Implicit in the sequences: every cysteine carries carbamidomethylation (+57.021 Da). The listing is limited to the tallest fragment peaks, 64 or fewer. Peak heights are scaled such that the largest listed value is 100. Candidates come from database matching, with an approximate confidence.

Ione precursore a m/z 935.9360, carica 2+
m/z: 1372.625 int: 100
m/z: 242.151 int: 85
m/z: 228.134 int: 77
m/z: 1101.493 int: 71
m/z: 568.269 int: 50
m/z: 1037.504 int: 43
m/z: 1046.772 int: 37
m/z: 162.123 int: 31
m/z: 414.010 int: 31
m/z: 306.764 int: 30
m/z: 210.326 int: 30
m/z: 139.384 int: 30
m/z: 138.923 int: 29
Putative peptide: AAVQEGDVWSIM(ox)GSYNK (90%)
Precursor error: +0.4 ppm; Bonds covered: 4 of 16; Measured neutral mass: 1869.857 Da
Fragment matches: 228.134 internal VQ, 242.151 b3, 568.269 y5, 1037.504 y9-CH4SO, 1101.493 y9, 1372.625 y12

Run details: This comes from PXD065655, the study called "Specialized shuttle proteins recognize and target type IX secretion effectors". The specimen is from Flavobacterium johnsoniae. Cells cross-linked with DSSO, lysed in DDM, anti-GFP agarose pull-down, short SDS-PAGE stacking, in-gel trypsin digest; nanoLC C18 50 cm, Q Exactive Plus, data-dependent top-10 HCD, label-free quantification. The protease here was trypsin. Mass spectrometer used: Q Exactive Plus. Multiply charged fragments may be listed at their singly charged m/z, since the data were charge-deconvoluted.